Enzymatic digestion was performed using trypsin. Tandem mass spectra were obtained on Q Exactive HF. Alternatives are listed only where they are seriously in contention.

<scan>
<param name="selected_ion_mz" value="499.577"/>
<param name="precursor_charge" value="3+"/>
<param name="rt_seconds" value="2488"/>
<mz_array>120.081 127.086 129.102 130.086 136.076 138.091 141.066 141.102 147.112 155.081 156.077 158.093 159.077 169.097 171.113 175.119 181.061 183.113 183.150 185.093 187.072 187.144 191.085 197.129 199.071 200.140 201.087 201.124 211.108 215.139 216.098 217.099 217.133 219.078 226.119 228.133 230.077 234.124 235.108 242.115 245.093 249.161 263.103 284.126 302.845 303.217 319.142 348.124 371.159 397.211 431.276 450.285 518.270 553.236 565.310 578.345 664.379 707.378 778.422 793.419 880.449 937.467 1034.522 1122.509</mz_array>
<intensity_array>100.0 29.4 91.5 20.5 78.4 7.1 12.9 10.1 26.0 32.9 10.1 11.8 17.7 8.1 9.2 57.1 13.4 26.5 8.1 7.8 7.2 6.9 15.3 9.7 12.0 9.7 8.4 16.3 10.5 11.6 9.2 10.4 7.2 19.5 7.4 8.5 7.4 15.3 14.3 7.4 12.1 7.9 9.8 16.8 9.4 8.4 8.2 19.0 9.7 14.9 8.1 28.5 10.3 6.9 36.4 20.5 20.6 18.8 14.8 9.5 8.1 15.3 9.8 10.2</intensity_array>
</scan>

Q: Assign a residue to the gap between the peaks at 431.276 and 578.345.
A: Measured gap 147.069 versus residue mass 147.068: a match to phenylalanine (F).

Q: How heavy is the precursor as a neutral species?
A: It comes to 1495.709 Da, via (m/z − 1.00728) × 3.

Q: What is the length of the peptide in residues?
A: It has 12 residues.

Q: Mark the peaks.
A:
147.112	y1
138.091	y2^2
431.276	y3
578.345	y4
707.378	y5
778.422	y6
1122.509	y9
228.133	b2
129.102	y1-H2O
130.086	y1-NH3
211.108	b2-NH3
200.140	a2
120.081	immonium F

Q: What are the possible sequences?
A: LNFDDNAEFRQK (prob. 99%)

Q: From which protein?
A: Succinate--CoA ligase [ADP-forming] subunit beta, mitochondrial (Aud_002100, A0A8H3SAU9, Aspergillus udagawae), residues 256 to 267; it is shared, with other genes numbering 4.

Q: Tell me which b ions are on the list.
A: b2.

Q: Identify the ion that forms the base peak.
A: At m/z 120.081 the ion is immonium F, which denotes the immonium ion of phenylalanine.

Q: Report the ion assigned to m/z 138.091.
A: The ion at m/z 138.091 is y2^2, corresponding to the last 2 residues (QK), charge 2+.